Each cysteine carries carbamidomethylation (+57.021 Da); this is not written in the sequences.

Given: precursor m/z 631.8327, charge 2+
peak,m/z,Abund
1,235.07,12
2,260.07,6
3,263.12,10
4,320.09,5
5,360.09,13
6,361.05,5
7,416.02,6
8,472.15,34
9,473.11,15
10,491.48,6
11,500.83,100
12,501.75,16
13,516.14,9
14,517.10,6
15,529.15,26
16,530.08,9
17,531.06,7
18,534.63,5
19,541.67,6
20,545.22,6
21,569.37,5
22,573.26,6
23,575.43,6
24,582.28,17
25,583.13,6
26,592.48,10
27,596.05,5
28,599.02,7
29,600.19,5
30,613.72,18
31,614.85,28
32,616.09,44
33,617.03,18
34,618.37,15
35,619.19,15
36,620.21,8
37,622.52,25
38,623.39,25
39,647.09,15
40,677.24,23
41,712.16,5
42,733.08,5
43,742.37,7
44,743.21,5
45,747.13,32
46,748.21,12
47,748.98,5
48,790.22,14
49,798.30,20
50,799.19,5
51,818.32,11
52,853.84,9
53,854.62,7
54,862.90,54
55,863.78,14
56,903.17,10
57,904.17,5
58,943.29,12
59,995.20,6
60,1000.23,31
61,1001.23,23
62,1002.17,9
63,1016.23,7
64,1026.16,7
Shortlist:
#1 VYGPVMSPAVSR | 99%
PTMs: none; Theoretical neutral mass: 1261.6489 Da; Error: +1.5 ppm; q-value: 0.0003; Order not shown by the fragments: P4-V5, P8-A9, V10-R12
Explained peaks: 500.83 y10^2, 616.09 y6, 472.15 y9^2, 747.13 y7, 1000.23 y10, 529.15 y5, 622.52 prec-18^2, 617.03 y6+i, 582.28 y11^2, 647.09 b6, 943.29 y9, 748.21 y7+i, 235.07 a2, 530.08 y5+i, 516.14 b5, 599.02 y6-17, 320.09 b3, 361.05 y3

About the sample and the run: The protease used was trypsin. Peptide fragmentation: CID. Fragment m/z values are accurate only to about 0.5.